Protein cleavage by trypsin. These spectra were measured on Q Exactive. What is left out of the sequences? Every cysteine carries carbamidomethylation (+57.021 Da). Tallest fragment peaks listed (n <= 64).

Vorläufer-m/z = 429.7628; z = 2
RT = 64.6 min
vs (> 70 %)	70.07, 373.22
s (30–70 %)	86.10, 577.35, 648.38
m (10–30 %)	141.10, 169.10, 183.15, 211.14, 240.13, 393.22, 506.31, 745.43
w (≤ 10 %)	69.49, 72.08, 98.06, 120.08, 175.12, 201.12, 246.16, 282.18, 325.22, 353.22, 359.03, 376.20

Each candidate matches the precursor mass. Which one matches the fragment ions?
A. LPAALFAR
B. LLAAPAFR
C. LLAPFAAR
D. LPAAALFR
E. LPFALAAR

Result: A, LPAALFAR. Matched b and y ions per candidate: 11 for A, 4 for B, 4 for C, 9 for D and 6 for E.

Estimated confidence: near certain, 99%
Peak labels:
m/z 70.07: P immonium
m/z 86.10: L/I immonium
m/z 120.08: F immonium
m/z 141.10: internal-PA-CO
m/z 169.10: internal-PA
m/z 175.12: y1
m/z 183.15: a2
m/z 211.14: b2
m/z 240.13: internal-PAA
m/z 246.16: y2
m/z 282.18: b3
m/z 325.22: a4
m/z 353.22: b4
m/z 373.22: y7²⁺
m/z 376.20: y3-NH3
m/z 393.22: y3
m/z 506.31: y4
m/z 577.35: y5
m/z 648.38: y6
m/z 745.43: y7